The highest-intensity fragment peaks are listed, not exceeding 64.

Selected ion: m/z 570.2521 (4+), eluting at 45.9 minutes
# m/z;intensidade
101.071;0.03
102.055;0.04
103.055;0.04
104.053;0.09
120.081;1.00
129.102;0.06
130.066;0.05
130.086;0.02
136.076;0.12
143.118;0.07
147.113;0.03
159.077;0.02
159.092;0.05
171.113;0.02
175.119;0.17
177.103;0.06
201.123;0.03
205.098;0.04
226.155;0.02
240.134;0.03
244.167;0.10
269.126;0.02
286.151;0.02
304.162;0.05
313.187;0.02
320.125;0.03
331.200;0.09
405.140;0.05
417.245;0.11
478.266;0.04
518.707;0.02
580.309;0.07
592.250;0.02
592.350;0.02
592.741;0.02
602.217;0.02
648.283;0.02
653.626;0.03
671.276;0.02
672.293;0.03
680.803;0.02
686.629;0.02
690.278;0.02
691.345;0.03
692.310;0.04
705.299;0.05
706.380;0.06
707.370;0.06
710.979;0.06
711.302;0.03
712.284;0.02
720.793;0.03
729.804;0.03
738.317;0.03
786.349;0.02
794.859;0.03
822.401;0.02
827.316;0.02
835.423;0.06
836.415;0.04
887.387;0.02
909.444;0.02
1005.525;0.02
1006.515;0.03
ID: FGDANNAIDLNWSNQYLER plus a potassium ion in place of a proton (+37.956 Da), site not determined - 90%
Protein match: Uncharacterized protein isoform X1 (LOC106605344, A0A1S3RWS0); Organism: Salmo salar; Neutral mass: 2276.979 Da
Ions assigned: 101.07 = Imm-Q, 102.06 = Imm-E, 120.08 = Imm-F, 136.08 = Imm-Y, 159.09 = Imm-W, 175.12 = y1, 177.10 = a2, 205.10 = b2, 286.15 = y2-H2O, 304.16 = y2, 320.13 = b3, 417.25 = y3, 580.31 = y4, 602.22 = b6-NH3, 690.28 = b7, 691.35 = y5-NH3, 729.80 = y11-NH3²⁺, 738.32 = y11²⁺, 786.35 = b8-NH3, 794.86 = y12²⁺, 822.40 = y6, 887.39 = y14²⁺, 909.44 = y7

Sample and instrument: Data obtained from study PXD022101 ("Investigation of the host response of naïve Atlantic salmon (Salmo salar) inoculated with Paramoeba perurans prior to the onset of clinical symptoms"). Sampled organism(s): Salmo salar. Sample conditions: material: blood serum. Protease used: trypsin. Fragmentation: HCD; instrument: Q Exactive.